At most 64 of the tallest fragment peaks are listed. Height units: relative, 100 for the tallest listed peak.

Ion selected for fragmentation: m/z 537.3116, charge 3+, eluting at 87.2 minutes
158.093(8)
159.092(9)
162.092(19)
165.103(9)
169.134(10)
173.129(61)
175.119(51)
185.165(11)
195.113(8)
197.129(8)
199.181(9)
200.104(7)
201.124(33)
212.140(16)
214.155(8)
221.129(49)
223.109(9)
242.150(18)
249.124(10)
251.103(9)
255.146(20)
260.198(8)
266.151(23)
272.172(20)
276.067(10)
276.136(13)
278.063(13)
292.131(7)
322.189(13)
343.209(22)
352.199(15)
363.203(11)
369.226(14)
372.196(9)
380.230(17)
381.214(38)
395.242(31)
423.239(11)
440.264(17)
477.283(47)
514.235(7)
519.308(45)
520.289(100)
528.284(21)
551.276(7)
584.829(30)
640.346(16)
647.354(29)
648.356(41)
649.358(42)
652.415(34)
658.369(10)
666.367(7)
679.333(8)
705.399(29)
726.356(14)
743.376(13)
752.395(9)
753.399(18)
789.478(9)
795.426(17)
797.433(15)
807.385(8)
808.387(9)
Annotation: y1 +R at 175.119, y6 at 743.376, y6^2 at 372.196, y9^2 +AQL at 528.284, y10^2 +L at 584.829, y12^2 +LQ at 705.399, b2 +SL at 201.124, y1-NH3 at 158.093, y6-NH3 at 726.356, y11-NH3^2 at 640.346, a2 at 173.129
Possible identities:
#1 SLLQLAQLPGEERR	strong
Modifications: none
Theoretical neutral mass: 1608.8948 Da
Error: +11.3 ppm
Explained intensity: 23%
Cleavages seen: 5 of 13
Source protein: DnaJ-19 (101738661, H6VTQ9)
Protein positions: 408-421
Observed mass: 1608.913 Da
Residues the ladder does not order: S1-L2, L3-Q4, A6-L8, P9-R13

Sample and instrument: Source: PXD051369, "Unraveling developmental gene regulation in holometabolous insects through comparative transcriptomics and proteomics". Organism(s): Bombyx mori. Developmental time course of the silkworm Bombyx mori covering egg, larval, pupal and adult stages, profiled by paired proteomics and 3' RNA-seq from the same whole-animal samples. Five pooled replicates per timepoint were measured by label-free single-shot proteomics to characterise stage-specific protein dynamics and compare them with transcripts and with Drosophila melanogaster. Proteins were cut into peptides with trypsin. Acquisition: HCD on Orbitrap Exploris 480.